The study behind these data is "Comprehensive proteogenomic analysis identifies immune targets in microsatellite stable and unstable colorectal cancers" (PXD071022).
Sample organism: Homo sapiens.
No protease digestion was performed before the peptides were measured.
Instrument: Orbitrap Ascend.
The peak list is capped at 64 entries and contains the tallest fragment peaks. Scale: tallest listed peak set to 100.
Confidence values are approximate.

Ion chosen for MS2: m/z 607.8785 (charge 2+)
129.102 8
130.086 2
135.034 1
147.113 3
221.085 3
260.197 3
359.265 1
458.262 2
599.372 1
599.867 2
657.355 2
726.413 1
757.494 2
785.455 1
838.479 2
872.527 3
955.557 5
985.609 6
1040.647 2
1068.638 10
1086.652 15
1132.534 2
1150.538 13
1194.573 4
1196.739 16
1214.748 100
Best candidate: KTLDQAKAVLK
ID confidence: almost certain, 99%
Mods: none
Elemental formula: C54H99N15O16
Calculated monoisotopic mass: 1213.7394 Da
Order not shown by the fragments: Q5-A6
Ions assigned:
129.102 8 y_1-H2O
130.086 2 y_1-NH3
135.034 1 ?
147.113 3 y_1
221.085 3 ?
260.197 3 y_2
359.265 1 y_3
458.262 2 b_4
599.372 1 precursor-NH3^2
599.867 2 ?
657.355 2 b_6
726.413 1 ?
757.494 2 y_7
785.455 1 b_7
838.479 2 b_8-H2O
872.527 3 y_8
955.557 5 b_9
985.609 6 y_9
1040.647 2 a_10
1068.638 10 b_10
1086.652 15 y_10
1132.534 2 ?
1150.538 13 ?
1194.573 4 ?
1196.739 16 ?
1214.748 100 precursor